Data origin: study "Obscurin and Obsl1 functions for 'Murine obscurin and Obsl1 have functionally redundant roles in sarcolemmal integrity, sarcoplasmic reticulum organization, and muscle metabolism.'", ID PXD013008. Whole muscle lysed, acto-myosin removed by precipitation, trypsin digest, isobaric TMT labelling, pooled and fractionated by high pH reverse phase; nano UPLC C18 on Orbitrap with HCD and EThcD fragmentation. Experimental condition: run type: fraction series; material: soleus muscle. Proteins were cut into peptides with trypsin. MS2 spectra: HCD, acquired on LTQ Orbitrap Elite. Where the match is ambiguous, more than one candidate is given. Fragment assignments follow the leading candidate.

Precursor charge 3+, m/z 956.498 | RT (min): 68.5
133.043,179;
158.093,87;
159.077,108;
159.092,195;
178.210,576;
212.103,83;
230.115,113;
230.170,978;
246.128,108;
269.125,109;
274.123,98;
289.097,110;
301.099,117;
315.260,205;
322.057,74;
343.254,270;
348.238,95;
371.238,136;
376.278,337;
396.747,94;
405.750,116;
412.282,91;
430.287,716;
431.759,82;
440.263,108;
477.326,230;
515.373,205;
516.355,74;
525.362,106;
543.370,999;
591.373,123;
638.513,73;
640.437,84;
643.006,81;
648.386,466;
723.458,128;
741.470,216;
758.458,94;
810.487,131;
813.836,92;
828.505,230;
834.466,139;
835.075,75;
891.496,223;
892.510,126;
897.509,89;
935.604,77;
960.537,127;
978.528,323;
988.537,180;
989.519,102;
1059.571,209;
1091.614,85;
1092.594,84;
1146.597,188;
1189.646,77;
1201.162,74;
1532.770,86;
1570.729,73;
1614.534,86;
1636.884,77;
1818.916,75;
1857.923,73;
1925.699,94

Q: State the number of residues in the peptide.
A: The peptide is 23 residues long.

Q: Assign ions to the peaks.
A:
mz,ion
543.370,b3
230.170,whole tag
430.287,b2
648.386,y4
376.278,y1
978.528,y7
343.254,b1
477.326,y2
828.505,b6
891.496,y6
741.470,b5
1059.571,b8
315.260,a1
515.373,a3
159.092,imm(W)
1146.597,b9
988.537,b7
133.043,imm(C(cam))
834.466,y5
810.487,b6-H2O
723.458,b5-H2O
960.537,a7
591.373,y3
230.115,int(TQ)
289.097,int(QC[Carbamidomethyl])
246.128,int(C[Carbamidomethyl]L-CO)
159.077,int(AS)
525.362,b3-H2O
274.123,int(C[Carbamidomethyl]L)
412.282,b2-H2O
1091.614,y8
212.103,int(TQ-H2O)

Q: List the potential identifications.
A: [TMT6plex]-ISLPTSC[Carbamidomethyl]ASAGTQC[Carbamidomethyl]LISGWGNTK[TMT6plex]
Posterior probability: 0.99
Lower-ranked matches: none found

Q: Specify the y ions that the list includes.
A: y1, y2, y3, y4, y5, y6, y7 and y8.